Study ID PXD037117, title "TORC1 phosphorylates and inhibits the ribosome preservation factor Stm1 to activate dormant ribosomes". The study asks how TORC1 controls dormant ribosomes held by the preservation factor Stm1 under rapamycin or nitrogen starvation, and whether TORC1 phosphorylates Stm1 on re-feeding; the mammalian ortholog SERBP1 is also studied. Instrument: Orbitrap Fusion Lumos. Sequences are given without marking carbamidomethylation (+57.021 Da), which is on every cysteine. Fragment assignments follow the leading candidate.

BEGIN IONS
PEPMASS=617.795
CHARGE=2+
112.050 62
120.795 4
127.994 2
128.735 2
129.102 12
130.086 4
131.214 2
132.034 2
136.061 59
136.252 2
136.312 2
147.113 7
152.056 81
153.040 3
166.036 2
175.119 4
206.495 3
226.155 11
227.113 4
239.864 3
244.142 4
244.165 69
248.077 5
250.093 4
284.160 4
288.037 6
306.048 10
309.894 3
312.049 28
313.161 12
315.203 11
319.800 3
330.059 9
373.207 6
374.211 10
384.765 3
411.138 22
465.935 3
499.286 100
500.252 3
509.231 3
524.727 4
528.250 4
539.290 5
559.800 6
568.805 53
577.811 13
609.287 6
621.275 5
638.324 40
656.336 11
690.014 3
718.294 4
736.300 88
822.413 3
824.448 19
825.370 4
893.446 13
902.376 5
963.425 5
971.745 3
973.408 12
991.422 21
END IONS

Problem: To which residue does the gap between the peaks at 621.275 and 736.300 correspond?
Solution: Spacing 115.025 -> aspartate (D), residue mass 115.027.

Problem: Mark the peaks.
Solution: y_1+ (147.113) | y_2+ (244.165) | y_3+ (315.203) | y_5+ (499.286) | y_8+ (824.448) | b_3+ (411.138) | b_5+ (621.275) | b_6+ (736.300) | b_9+ (991.422) | y_1-H2O+ (129.102) | y_1-NH3+ (130.086) | y_2-H2O+ (226.155) | b_3-H3PO4+ (313.161) | b_6-H3PO4+ (638.324) | b_6-H2O+ (718.294) | b_8-H3PO4+ (822.413) | b_8-H2O+ (902.376) | b_9-H3PO4+ (893.446) | b_9-H2O+ (973.408) | a_9+ (963.425) | p-H3PO4++ (568.805) | internal RS (244.142)

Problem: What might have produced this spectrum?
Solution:
#1 S[+79.9663]RSPLDPSAPK (good, 90%)
#2 SRS[+79.9663]PLDPSAPK (speculative, 10%)
Too few site-determining ions to place the modification firmly.

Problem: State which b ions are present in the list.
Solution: b3, b5, b6 and b9.

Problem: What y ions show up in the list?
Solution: y1, y2, y3, y5 and y8.

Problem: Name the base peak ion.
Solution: The m/z 499.286 peak is y_5+, meaning the last 5 residues (PSAPK), charge 1+.

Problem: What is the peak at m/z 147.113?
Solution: Ion: y_1+. m/z: 147.113. Corresponds to the last residue (K), charge 1+.